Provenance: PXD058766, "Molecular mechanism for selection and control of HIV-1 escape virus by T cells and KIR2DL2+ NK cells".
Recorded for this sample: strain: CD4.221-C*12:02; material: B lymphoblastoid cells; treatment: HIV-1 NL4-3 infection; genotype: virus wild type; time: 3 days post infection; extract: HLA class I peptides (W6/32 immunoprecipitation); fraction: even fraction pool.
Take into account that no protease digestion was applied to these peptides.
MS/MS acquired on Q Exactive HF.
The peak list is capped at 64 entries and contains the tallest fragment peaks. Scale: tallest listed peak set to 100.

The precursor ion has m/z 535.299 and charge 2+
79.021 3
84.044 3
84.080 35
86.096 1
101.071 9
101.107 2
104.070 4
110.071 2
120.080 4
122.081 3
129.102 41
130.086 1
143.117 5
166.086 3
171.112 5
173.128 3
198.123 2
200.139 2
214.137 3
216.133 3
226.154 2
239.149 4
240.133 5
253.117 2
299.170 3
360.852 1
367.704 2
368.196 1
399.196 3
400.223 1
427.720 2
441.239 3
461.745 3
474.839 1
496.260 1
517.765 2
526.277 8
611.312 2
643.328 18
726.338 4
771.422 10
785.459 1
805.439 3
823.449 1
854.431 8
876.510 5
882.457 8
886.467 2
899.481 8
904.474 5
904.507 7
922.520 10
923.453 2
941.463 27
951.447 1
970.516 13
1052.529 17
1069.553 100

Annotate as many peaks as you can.
166.086 y1 | 643.328 y5 | 771.422 y6 | 899.481 y7 | 970.516 y8 | 171.112 b2 | 299.170 b3 | 214.137 b4(2+) | 904.507 b8 | 882.457 y7-17 | 441.239 y7-18(2+) | 143.117 a2 | 876.510 a8 | 84.044 imm(Q-17) | 84.080 imm(K-17) | 101.071 imm(Q) | 101.107 imm(K) | 110.071 imm(H) | 120.080 imm(F)

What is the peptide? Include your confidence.
VAQKPRSHF, probability 0.99

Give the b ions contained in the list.
b2, b3, b4 and b8.

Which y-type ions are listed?
y1, y5, y6, y7 and y8.

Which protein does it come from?
Myb-related protein B (MYBL2, P10244, Homo sapiens), residues 645 to 653.